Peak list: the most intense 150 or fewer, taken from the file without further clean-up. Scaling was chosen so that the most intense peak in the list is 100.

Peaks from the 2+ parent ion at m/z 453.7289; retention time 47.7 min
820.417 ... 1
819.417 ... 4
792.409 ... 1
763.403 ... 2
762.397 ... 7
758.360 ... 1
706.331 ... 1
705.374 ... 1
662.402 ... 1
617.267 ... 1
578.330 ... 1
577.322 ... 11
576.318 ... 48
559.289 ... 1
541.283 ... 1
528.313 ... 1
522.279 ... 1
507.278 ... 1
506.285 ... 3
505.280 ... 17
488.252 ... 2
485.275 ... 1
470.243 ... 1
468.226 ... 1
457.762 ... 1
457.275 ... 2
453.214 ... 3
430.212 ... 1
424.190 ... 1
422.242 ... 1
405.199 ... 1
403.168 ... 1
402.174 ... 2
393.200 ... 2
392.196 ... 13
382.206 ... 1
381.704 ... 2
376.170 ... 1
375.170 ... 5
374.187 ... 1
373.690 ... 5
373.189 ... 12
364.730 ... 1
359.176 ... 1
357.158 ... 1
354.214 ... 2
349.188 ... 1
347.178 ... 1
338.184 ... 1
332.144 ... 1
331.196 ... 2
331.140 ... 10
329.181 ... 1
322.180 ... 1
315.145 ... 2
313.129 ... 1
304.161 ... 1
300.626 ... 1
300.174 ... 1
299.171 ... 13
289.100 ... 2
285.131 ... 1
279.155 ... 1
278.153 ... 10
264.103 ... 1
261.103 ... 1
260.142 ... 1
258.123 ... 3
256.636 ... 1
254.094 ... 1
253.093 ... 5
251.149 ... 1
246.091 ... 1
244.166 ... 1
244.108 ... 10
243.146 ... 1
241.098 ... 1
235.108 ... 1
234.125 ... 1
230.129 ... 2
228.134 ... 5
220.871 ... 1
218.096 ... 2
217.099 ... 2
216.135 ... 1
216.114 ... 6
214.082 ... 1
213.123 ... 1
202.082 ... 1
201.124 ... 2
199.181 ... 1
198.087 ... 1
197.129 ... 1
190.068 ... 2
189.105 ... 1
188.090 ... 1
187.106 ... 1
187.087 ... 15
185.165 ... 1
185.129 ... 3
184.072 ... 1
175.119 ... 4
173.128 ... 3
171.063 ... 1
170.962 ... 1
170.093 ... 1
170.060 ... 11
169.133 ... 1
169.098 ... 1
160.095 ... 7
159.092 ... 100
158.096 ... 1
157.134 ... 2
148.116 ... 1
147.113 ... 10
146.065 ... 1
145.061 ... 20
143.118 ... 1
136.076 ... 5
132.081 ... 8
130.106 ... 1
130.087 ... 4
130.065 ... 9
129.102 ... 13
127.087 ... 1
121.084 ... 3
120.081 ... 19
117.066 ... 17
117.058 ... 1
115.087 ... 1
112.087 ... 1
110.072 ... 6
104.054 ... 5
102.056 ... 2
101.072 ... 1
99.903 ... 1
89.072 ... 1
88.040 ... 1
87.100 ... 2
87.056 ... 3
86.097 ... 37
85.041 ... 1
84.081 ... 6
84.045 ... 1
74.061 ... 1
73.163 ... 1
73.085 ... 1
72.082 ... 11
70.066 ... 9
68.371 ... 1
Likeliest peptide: SGWALNMK
Estimated confidence: 99%
Molecular formula: C40H63N11O11S | Monoisotopic mass: 905.4429 Da | Error: +0.4 ppm | Explained intensity: 70% | Cleavages seen: 7 of 7 | Residues the ladder does not order: none
Explained peaks:
147.113 → y_1
278.153 → y_2
392.196 → y_3
505.280 → y_4
576.318 → y_5
762.397 → y_6
381.704 → y_6++
819.417 → y_7
145.061 → b_2
331.140 → b_3
402.174 → b_4
129.102 → y_1-H2O
130.087 → y_1-NH3
260.142 → y_2-H2O
374.187 → y_3-H2O
375.170 → y_3-NH3
488.252 → y_4-NH3
559.289 → y_5-NH3
373.189 → y_6-NH3++
313.129 → b_3-H2O
117.066 → a_2
157.134 → internal AL-CO
185.129 → internal AL
216.114 → internal GW-CO
218.096 → internal NM-CO
228.134 → internal LN
230.129 → internal WA-CO
244.108 → internal GW
246.091 → internal NM
258.123 → internal WA
299.171 → internal ALN
315.145 → internal GWA
359.176 → internal LNM
430.212 → internal ALNM
84.081 → immonium K-NH3
86.097 → immonium L/I
87.056 → immonium N
104.054 → immonium M
159.092 → immonium W
87.100 → immonium L/I M+1
130.106 → y_1-H2O M+1
146.065 → b_2 M+1
148.116 → y_1 M+1
160.095 → immonium W M+1
279.155 → y_2 M+1
300.174 → internal ALN M+1
332.144 → b_3 M+1
373.690 → y_6-NH3++ M+1
376.170 → y_3-NH3 M+1
382.206 → y_6++ M+1
393.200 → y_3 M+1
506.285 → y_4 M+1
577.322 → y_5 M+1
578.330 → y_5 M+2
763.403 → y_6 M+1
820.417 → y_7 M+1

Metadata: This sample is of Homo sapiens origin. Conditions of this sample: strain: HEK293; material: cell lysate; extract: GFP-Trap affinity pull-down. The proteins had been digested by trypsin. Spectra were recorded on Q Exactive HF-X using HCD fragmentation.